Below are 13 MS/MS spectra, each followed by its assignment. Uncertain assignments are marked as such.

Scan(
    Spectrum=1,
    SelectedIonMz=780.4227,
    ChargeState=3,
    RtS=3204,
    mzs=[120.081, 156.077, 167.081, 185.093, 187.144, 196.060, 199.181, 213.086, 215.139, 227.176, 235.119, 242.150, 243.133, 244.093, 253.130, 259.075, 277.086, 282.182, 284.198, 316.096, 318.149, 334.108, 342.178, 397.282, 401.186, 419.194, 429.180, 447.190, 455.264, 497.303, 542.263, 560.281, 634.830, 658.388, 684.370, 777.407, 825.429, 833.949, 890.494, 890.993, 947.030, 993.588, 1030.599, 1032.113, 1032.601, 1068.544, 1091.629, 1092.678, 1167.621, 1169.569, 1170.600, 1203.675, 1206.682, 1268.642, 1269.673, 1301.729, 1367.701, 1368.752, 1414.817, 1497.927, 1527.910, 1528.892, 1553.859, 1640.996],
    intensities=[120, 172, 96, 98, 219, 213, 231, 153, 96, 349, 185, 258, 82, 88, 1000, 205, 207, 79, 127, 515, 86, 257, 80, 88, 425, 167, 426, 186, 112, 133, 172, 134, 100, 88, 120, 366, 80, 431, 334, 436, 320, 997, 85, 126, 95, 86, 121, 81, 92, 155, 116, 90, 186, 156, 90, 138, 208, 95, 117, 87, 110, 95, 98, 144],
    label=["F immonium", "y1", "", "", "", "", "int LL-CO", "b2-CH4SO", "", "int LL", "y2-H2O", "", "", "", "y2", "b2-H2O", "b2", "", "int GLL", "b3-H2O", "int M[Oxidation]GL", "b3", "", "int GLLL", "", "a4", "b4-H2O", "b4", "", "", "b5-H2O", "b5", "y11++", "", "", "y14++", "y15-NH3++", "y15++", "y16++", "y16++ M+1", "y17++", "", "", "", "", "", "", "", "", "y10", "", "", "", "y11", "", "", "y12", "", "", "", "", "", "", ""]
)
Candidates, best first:
  EM[Oxidation]GLLLLSVVVTSRPEAFQPH 0.99

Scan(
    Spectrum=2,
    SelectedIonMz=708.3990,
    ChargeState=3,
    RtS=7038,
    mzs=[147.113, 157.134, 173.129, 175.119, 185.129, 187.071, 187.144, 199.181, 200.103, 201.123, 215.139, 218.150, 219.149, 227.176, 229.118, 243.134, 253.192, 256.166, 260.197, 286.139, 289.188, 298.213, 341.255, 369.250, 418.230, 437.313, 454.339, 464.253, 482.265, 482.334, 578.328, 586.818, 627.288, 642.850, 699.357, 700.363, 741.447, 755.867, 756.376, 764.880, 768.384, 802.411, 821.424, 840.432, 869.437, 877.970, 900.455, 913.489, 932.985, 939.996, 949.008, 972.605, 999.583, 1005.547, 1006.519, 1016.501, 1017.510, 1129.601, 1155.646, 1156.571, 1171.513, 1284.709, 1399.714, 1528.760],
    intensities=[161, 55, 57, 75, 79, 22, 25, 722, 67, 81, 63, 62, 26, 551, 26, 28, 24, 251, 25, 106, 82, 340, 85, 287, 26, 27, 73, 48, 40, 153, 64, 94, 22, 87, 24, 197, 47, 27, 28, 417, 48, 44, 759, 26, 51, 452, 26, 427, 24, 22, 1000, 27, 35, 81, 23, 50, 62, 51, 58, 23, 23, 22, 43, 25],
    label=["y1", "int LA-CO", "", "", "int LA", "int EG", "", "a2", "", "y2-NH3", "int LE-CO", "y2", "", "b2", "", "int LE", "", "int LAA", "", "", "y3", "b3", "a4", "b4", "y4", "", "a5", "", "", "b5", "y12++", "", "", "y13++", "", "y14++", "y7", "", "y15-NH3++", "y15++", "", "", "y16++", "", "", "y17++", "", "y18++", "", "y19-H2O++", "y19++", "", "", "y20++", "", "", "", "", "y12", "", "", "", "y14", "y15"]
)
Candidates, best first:
  LLAALLEDEGGSGRPLLQ[Deamidated]AAK 0.99

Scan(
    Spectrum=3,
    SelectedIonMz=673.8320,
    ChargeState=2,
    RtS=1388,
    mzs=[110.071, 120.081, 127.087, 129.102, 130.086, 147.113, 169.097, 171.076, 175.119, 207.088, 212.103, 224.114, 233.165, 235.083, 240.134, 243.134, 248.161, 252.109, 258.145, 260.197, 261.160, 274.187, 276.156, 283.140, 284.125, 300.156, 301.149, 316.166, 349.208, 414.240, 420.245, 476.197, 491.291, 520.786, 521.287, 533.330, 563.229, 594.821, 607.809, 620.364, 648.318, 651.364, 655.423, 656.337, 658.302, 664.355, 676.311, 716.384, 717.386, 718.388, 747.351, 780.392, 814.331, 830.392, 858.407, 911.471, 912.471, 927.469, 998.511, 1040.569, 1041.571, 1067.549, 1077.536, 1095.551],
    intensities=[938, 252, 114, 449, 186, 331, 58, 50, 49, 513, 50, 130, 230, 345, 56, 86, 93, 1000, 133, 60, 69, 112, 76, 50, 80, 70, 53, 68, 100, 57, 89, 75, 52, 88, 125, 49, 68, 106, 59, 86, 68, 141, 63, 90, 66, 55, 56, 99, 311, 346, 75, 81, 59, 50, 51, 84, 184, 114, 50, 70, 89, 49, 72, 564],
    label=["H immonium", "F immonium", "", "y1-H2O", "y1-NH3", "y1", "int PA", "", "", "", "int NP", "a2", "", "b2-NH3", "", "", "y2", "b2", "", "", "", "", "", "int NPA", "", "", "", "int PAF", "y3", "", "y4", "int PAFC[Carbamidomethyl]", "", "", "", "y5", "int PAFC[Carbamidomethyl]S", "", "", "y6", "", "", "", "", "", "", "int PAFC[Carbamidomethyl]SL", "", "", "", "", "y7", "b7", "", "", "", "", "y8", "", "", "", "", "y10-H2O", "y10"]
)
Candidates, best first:
  HNPAFC[Carbamidomethyl]SLATTK 0.99

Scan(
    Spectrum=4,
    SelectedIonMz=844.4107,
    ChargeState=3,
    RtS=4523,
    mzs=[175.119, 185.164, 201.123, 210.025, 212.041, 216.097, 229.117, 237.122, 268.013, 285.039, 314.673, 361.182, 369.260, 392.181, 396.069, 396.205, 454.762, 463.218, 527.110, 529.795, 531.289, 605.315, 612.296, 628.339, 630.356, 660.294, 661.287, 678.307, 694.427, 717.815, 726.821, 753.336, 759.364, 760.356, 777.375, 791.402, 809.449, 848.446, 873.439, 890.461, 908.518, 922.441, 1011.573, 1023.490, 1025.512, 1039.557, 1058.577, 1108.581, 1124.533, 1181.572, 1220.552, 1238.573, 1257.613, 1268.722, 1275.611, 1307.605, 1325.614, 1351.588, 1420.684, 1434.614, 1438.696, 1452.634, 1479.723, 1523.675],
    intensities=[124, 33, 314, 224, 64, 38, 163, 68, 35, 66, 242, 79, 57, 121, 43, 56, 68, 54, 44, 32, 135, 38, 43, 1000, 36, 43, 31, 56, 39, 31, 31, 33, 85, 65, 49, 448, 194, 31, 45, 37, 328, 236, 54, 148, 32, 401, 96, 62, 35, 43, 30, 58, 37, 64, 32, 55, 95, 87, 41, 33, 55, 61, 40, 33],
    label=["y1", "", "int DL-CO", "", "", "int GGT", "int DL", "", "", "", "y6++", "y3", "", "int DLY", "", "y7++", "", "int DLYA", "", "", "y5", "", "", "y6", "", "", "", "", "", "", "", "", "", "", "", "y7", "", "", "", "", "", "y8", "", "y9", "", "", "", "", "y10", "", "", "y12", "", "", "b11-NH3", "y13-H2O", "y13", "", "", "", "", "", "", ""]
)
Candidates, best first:
  RKDLYANNVMSGGTTMYPGIADR as its M+1 isotope 0.90

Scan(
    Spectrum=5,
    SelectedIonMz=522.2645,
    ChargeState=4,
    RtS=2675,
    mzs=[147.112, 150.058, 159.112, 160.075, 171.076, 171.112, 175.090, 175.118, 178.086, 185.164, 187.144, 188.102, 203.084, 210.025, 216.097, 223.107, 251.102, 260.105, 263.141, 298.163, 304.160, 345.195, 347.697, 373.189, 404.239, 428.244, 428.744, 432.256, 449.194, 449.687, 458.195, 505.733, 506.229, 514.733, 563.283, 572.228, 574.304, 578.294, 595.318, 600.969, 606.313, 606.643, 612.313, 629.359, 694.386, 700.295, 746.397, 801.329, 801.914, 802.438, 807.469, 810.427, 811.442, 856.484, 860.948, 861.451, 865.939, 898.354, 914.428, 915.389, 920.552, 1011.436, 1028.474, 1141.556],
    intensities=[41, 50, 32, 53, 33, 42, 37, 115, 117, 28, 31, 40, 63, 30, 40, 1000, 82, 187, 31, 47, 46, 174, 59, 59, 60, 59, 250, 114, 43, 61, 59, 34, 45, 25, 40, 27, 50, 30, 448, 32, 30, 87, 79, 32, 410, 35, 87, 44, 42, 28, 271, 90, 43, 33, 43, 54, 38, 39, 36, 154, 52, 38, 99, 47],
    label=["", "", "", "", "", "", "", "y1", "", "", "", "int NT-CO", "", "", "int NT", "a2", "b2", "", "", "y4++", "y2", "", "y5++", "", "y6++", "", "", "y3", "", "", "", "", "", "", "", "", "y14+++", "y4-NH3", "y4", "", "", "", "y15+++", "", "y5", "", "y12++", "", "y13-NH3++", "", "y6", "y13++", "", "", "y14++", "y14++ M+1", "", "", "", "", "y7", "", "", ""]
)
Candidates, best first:
  SYNTQGRDNELLVYKER as its M+1 isotope 0.90

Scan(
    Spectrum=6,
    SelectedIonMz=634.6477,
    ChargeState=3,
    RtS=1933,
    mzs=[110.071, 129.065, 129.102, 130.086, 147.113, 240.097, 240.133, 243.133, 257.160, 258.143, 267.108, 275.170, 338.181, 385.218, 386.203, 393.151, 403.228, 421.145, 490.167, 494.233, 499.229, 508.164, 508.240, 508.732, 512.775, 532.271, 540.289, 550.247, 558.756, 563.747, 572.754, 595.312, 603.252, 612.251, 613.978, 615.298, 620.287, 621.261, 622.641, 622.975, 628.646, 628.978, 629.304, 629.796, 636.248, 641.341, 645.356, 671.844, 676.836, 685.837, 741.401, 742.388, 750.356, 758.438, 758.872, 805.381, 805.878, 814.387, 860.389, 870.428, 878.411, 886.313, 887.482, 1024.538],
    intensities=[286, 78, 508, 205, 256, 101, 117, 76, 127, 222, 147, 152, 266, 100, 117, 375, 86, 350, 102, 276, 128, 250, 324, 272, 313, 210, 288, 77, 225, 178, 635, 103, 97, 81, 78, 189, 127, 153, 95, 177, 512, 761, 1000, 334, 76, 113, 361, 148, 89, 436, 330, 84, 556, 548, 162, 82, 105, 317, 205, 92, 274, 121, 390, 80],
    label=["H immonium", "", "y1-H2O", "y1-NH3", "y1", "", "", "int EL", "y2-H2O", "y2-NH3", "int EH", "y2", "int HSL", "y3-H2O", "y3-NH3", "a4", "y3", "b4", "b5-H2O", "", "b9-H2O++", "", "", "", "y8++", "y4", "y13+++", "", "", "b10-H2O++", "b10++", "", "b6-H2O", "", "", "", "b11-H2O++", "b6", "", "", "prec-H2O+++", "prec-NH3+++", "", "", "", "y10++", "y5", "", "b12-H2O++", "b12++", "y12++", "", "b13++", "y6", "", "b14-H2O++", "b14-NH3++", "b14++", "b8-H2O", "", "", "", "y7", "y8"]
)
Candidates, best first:
  [Gln->pyro-Glu]-QGDHSLKEHELLEQQK 0.99

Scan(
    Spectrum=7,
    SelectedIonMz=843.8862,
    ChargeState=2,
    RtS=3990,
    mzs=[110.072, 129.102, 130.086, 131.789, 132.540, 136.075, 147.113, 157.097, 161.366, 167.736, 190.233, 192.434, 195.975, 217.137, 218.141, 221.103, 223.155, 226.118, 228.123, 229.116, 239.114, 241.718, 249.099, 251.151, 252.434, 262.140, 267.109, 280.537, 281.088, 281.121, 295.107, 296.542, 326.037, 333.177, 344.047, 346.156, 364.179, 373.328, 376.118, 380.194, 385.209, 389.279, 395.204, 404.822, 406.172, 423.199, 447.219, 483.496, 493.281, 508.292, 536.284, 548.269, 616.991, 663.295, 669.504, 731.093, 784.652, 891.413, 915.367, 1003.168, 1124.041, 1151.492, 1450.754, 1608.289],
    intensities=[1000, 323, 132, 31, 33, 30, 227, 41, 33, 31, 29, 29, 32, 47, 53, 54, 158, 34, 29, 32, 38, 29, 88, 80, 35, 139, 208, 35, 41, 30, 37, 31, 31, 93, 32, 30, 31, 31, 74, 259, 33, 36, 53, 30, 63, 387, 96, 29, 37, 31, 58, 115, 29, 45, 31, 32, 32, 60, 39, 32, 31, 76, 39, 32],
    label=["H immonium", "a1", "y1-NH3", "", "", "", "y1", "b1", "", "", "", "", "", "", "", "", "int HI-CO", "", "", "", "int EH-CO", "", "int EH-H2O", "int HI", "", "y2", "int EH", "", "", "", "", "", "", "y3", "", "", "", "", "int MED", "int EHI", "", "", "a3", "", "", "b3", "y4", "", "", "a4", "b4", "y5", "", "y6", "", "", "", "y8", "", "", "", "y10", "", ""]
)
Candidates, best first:
  [Carbamyl]-IEHIMEDLDTNADK 0.99

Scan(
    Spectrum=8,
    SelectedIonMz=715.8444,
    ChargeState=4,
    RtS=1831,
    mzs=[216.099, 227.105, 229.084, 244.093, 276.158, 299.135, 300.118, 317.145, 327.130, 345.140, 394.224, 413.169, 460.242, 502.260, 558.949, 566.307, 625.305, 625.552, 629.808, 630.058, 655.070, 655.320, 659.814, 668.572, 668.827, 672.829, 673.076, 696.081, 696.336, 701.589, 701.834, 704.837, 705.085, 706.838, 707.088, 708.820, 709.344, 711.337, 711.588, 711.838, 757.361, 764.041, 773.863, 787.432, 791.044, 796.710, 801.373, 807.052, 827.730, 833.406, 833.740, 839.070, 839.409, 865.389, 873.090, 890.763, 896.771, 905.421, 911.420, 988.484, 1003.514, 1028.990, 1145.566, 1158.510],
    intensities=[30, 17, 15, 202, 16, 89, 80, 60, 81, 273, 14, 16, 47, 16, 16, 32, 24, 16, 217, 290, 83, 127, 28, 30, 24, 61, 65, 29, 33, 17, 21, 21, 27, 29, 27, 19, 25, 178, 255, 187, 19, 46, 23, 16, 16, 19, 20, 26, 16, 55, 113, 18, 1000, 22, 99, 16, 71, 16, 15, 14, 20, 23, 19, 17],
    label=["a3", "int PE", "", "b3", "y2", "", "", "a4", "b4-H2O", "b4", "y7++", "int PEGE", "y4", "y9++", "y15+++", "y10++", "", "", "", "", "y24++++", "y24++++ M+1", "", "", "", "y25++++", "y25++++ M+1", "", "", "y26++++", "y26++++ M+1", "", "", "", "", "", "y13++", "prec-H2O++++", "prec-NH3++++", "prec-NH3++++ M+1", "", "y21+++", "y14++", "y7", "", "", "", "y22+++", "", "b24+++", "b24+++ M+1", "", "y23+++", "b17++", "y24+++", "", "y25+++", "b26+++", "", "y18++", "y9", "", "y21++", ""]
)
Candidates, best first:
  GDATPEGEKATEKENGDKSEAQKPSEK 0.99

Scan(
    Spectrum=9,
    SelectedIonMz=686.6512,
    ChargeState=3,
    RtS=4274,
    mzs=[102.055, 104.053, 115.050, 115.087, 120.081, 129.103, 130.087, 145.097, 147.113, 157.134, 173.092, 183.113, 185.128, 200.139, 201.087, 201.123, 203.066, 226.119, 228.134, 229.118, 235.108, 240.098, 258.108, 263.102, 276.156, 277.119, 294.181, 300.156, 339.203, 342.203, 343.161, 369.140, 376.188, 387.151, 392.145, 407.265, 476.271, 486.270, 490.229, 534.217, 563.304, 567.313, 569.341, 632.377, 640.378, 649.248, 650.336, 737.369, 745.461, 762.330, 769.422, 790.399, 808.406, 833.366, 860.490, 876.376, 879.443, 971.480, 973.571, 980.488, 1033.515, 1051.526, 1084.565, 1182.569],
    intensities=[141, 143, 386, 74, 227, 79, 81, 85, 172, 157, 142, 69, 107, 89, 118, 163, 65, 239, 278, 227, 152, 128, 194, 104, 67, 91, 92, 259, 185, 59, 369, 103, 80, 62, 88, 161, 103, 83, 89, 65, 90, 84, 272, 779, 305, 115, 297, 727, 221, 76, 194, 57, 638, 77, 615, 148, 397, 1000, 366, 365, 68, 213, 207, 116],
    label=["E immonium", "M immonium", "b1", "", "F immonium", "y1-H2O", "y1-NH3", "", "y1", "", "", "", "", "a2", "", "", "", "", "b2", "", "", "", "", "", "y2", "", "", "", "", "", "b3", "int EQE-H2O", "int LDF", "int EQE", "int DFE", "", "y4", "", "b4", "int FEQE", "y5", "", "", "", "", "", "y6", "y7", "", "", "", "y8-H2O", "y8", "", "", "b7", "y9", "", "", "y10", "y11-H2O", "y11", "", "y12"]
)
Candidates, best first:
  [Carbamyl]-ALDFEQEMATAASSSSLEK 0.99

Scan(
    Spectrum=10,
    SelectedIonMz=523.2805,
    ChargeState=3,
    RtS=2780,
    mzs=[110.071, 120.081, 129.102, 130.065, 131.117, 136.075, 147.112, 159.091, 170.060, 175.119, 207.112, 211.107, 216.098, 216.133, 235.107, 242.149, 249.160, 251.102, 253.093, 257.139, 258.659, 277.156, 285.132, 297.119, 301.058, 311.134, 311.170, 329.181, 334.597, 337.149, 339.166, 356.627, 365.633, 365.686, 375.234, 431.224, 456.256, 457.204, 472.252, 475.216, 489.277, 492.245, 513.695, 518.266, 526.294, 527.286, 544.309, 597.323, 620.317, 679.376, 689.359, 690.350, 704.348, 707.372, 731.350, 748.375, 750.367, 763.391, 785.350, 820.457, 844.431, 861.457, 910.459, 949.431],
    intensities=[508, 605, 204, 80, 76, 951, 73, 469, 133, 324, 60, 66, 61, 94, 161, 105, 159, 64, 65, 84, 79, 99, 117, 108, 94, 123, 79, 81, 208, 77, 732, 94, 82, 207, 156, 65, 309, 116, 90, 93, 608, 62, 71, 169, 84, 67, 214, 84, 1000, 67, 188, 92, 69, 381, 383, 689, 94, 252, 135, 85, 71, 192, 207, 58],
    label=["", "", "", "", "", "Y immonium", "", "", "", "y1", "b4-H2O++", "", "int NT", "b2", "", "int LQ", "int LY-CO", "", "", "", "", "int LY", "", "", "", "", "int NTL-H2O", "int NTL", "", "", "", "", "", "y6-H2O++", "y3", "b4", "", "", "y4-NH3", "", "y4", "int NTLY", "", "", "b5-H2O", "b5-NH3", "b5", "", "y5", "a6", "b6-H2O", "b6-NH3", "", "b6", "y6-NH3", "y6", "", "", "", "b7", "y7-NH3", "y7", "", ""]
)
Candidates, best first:
  SKNTLYLQMNSLR 0.99

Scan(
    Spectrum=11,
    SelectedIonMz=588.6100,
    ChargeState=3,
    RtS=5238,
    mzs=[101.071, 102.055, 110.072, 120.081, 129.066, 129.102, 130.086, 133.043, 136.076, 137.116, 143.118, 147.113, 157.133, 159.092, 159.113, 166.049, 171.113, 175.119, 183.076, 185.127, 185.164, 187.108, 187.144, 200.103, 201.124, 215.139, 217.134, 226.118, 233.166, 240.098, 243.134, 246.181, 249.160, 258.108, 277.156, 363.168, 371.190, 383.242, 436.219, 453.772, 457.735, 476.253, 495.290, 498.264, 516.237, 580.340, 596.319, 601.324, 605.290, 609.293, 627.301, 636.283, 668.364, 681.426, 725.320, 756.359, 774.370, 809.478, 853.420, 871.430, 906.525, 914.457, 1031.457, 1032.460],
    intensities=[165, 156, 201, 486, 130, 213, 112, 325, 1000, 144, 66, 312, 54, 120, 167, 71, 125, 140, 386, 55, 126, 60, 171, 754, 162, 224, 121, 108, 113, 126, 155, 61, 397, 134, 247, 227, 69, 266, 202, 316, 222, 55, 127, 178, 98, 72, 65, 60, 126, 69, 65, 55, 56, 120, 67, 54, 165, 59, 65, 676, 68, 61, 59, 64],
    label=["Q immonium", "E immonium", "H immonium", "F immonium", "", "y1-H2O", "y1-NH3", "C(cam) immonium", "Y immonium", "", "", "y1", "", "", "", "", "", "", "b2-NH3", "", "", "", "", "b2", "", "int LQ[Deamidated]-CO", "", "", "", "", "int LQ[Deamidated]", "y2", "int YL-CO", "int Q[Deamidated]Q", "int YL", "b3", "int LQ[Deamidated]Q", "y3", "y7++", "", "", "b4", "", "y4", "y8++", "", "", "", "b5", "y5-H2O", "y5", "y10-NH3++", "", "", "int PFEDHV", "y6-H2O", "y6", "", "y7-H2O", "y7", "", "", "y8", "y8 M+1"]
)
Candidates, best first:
  AQYLQ[Deamidated]QC[Carbamidomethyl]PFEDHVK 0.70
  AQYLQQ[Deamidated]C[Carbamidomethyl]PFEDHVK 0.15
  AQYLQQC[Carbamidomethyl]PFEDHVK as its M+1 isotope 0.10

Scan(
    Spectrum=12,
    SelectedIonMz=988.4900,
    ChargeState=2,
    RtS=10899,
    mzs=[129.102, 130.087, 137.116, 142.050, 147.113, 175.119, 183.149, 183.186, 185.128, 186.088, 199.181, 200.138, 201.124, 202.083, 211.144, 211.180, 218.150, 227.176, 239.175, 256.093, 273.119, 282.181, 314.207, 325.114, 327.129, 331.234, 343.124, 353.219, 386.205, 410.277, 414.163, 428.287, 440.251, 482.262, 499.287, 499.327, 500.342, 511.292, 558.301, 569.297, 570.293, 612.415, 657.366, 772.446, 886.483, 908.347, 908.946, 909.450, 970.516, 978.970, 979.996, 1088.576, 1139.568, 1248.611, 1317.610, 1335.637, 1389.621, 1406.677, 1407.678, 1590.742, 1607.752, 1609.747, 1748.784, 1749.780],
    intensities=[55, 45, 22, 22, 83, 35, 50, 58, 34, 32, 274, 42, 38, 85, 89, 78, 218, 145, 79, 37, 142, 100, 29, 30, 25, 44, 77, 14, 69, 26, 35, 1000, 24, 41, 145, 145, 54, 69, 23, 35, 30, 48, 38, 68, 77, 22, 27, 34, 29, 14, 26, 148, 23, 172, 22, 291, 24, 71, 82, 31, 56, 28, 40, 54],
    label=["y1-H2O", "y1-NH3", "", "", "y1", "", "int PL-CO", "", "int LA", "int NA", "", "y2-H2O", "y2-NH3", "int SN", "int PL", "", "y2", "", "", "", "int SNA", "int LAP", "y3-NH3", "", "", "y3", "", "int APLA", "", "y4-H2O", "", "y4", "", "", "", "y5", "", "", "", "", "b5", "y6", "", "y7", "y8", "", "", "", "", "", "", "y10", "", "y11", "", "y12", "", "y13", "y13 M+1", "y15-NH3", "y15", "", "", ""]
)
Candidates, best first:
  [Acetyl]-NIVSNASC[Carbamidomethyl]TTNC[Carbamidomethyl]LAPLAK 0.90

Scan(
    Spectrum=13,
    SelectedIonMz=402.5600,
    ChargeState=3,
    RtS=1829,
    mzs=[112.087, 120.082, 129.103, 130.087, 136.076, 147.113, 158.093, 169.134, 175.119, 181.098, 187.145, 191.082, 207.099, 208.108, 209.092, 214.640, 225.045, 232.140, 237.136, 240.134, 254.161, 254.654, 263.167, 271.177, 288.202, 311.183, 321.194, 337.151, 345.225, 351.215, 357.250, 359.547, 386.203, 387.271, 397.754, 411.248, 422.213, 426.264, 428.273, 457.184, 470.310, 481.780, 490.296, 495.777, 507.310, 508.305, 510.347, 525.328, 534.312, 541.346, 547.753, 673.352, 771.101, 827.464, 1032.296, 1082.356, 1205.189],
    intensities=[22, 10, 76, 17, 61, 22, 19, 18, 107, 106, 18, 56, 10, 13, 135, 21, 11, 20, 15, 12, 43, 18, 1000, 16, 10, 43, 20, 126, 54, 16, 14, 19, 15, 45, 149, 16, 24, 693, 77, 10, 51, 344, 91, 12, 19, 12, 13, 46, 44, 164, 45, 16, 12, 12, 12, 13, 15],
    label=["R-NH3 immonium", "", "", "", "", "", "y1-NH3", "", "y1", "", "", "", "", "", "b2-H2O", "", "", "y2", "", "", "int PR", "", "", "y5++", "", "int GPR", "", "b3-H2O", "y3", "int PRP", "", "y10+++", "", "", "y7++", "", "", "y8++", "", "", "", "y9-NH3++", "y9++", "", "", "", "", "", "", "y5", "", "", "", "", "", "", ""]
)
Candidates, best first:
  EPQGPRPVLGR 0.90

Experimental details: Source species: Homo sapiens. The experiment used HCD for fragmentation.